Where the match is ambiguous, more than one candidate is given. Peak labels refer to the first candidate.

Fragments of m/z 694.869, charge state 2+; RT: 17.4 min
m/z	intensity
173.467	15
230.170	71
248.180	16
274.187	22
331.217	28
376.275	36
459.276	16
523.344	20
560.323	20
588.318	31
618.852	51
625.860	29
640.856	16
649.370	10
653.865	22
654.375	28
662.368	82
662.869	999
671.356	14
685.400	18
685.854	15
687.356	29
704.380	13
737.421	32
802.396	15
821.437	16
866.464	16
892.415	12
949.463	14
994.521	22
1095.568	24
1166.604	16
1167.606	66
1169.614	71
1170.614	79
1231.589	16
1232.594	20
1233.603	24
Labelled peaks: 376.275 (y1), 523.344 (y2), 331.217 (b1), 459.276 (b2), 588.318 (b3), 737.421 (y4-CH4SO), 866.464 (y5-CH4SO), 994.521 (y6-CH4SO), 671.356 (b4-CH4SO), 802.396 (b5-CH4SO), 949.463 (b6-CH4SO), 560.323 (a3), 662.869 (precursor-CH4SO++), 230.170 (whole tag)
Top candidate: (+229.16)-TQEM(+15.99)MFK(+229.16)
Certainty: medium, 80%
Also possible: (+229.16)-TQEMM(+15.99)FK(+229.16) (very low, 10%)
These differ only in where the modification sits.
Source protein: Dihydrolipoamide acetyltransferase component of pyruvate dehydrogenase complex (CTHT_0009610, G0S0D3)
Organism: Chaetomium thermophilum
Observed mass: 1387.723 Da

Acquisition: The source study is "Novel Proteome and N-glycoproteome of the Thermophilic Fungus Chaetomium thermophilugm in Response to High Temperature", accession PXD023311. The sample was taken from Thermochaetoides thermophila. Conditions of this sample: strain: CGMCC 3.17990; material: mycelium; medium: CCM medium; time: 3 days growth; temperature: 30, 50 and 55 °C mixed in one TMT set; fraction: 2. Proteins were digested with trypsin. Instrument and fragmentation method: Q Exactive Plus, HCD.